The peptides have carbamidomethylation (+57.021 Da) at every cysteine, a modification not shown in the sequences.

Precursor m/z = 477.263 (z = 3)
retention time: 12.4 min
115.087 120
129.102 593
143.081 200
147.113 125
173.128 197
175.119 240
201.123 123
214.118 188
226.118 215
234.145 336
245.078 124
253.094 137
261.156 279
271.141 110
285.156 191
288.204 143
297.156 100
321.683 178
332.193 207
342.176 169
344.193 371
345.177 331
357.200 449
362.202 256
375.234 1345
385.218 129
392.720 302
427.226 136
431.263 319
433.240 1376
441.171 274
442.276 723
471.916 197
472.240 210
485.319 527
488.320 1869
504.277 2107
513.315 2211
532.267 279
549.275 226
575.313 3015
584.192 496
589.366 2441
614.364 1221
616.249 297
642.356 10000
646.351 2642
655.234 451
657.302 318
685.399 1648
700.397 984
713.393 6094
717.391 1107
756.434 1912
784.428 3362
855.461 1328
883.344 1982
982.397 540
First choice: RLTAAEAAAAAAQSK
Estimated confidence: confident
Modifications: none | Bonds covered: 11 of 14 | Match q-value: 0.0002 | Protein match: Peroxisomal biogenesis factor 11 (PPAR00522_LOCUS13020, A0A7S0YFR0) | Residues the ladder does not order: R1-A4
Peak labels:
115.087 120 AA-CO internal
129.102 593 y1-H2O
143.081 200 AA internal
147.113 125 y1
173.128 197 ?
175.119 240 ?
201.123 123 ?
214.118 188 AAA internal
226.118 215 ?
234.145 336 y2
245.078 124 ?
253.094 137 ?
261.156 279 ?
271.141 110 AAQ internal
285.156 191 AAAA internal
288.204 143 ?
297.156 100 ?
321.683 178 b6 2+
332.193 207 ?
342.176 169 AAAQ internal
344.193 371 y3-H2O
345.177 331 y3-NH3
357.200 449 b7 2+
362.202 256 y3
375.234 1345 ?
385.218 129 ?
392.720 302 b8 2+
427.226 136 ?
431.263 319 ?
433.240 1376 y4
441.171 274 ?
442.276 723 b4
471.916 197 ?
472.240 210 ?
485.319 527 a5
488.320 1869 ?
504.277 2107 y5
513.315 2211 b5
532.267 279 ?
549.275 226 ?
575.313 3015 y6
584.192 496 ?
589.366 2441 ?
614.364 1221 a6
616.249 297 ?
642.356 10000 b6
646.351 2642 y7
655.234 451 ?
657.302 318 ?
685.399 1648 a7
700.397 984 ?
713.393 6094 b7
717.391 1107 y8
756.434 1912 a8
784.428 3362 b8
855.461 1328 b9
883.344 1982 ?
982.397 540 ?

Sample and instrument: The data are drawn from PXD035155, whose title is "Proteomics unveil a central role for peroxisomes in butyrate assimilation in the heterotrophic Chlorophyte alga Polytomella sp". The sample under study is from Polytomella sp. SAG 198.80. The sample: strain: SAG 198.80; material: cells; medium: HBP medium with butyrate (1 gC/L); time: exponential growth phase. Digestion enzyme: trypsin. MS instrument: Q Exactive HF.